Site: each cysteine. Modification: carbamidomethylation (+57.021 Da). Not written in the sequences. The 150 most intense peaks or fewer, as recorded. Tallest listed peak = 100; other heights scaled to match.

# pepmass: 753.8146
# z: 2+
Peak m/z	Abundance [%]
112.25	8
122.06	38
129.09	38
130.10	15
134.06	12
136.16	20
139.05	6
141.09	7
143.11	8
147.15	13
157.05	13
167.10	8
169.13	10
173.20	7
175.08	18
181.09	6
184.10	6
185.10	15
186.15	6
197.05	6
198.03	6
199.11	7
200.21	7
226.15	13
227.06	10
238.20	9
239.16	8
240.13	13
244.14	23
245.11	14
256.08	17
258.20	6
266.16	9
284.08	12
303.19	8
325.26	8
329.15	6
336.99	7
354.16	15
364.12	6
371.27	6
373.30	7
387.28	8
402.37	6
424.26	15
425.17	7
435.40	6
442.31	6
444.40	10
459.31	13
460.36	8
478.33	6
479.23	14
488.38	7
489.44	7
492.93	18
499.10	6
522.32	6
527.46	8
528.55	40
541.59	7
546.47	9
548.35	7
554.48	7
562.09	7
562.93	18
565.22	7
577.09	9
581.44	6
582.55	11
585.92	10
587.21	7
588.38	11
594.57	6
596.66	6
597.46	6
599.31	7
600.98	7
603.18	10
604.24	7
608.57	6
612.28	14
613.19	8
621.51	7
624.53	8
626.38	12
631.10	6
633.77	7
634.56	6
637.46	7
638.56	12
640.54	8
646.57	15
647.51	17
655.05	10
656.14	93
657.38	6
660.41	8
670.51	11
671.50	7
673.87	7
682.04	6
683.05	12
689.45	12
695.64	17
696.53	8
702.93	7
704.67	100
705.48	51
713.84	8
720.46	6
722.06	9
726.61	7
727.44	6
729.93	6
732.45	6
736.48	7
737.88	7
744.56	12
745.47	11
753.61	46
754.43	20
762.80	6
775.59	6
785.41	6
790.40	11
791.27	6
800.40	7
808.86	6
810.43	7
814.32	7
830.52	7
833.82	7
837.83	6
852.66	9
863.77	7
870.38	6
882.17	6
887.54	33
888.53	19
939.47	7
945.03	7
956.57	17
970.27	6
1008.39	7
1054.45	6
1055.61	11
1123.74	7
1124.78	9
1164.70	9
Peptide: S(+79.97)ADVS(+79.97)PTTEGVKR
Est. probability: 99%
PTMs: phosphorylation on S1 and phosphorylation on S5
Chemical formula: C55H97N17O28P2
Monoisotopic mass: 1505.6164 Da
Error: -1.2 ppm
Share of listed intensity explained: 23%
Bonds covered: 11 of 12
Neutral mass: 1505.615 Da
Annotation: 175.08 [y1], 303.19 [y2], 402.37 [y3], 459.31 [y4], 588.38 [y5], 689.45 [y6], 790.40 [y7], 887.54 [y8], 444.40 [y8++], 1054.45 [y9], 670.51 [y12++], 354.16 [b3], 157.05 [y1-H2O], 442.31 [y4-NH3], 956.57 [y9-H3PO4], 1055.61 [y10-H3PO4], 528.55 [y10-H3PO4++], 141.09 [b2-H3PO4], 256.08 [b3-H3PO4], 522.32 [b5-H3PO4], 704.67 [prec-H3PO4++], 791.27 [y7 13C], 888.53 [y8 13C]

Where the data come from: Material from Homo sapiens was analysed. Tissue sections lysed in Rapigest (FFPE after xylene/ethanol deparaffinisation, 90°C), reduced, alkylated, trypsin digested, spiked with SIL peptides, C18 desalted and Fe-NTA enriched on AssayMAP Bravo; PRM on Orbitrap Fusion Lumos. The experiment used Orbitrap Fusion Lumos as its mass spectrometer. Expect fragment mass errors of up to 0.5 m/z.